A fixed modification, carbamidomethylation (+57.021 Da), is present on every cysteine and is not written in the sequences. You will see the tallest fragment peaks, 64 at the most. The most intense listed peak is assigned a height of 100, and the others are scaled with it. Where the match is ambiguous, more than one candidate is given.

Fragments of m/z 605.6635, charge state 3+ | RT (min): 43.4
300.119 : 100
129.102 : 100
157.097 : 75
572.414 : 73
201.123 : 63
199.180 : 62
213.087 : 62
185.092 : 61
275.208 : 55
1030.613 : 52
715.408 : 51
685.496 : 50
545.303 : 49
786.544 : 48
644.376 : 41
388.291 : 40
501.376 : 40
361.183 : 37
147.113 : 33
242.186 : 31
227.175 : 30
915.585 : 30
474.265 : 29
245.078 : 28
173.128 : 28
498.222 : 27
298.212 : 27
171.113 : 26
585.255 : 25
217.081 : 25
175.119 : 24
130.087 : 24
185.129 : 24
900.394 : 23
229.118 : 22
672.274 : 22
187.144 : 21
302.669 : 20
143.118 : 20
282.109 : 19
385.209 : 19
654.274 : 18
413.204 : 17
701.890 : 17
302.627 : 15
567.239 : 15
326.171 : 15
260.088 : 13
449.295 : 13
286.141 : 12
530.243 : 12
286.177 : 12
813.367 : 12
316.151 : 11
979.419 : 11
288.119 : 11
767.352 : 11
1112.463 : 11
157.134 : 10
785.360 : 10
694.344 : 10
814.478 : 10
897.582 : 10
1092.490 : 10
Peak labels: 147.113 y1; 275.208 y2; 388.291 y3; 501.376 y4; 572.414 y5; 685.496 y6; 786.544 y7; 915.585 y8; 1030.613 y9; 701.890 y13++; 185.092 b2; 300.119 b3; 413.204 b4; 585.255 b6; 785.360 b8; 900.394 b9; 129.102 y1-H2O; 130.087 y1-NH3; 897.582 y8-H2O; 449.295 y8-H2O++; 282.109 b3-H2O; 567.239 b6-H2O; 654.274 b7-H2O; 767.352 b8-H2O; 1112.463 b11-H2O; 157.097 a2; 385.209 a4; 143.118 internal LG-CO; 157.134 internal LA-CO; 171.113 internal LG; 173.128 internal SL-CO; 185.129 internal LA; 199.180 internal LL-CO; 201.123 internal SL; 213.087 internal PD; 217.081 internal DE-CO; 227.175 internal LL; 229.118 internal DL; 242.186 internal LK; 245.078 internal DE; 260.088 internal GDS; 286.141 internal DLG; 286.177 internal TLA; 298.212 internal LAL; 316.151 internal DSL; 326.171 internal PDL; 498.222 internal PDLGD
Rank 1: SPDLGDSLDETLALLKK
Match confidence: high, 95%
Elemental formula: C79H135N19O29
Calculated mass: 1813.9673 Da
Mass error: +0.7 ppm
Backbone bonds with an ion: 13 of 16
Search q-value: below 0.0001
Protein match: Spectrin beta chain (EmuJ_000849000, A0A068YF82)
Organism: Echinococcus multilocularis
Neutral mass: 1813.969 Da

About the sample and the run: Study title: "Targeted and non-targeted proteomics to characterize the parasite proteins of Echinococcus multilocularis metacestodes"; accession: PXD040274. Taxon: Echinococcus multilocularis. Sample details: material: metacestode vesicle tissue; method: nanoLC C18, Q Exactive, data-dependent label-free. Proteins were digested with trypsin. Fragmentation used: HCD.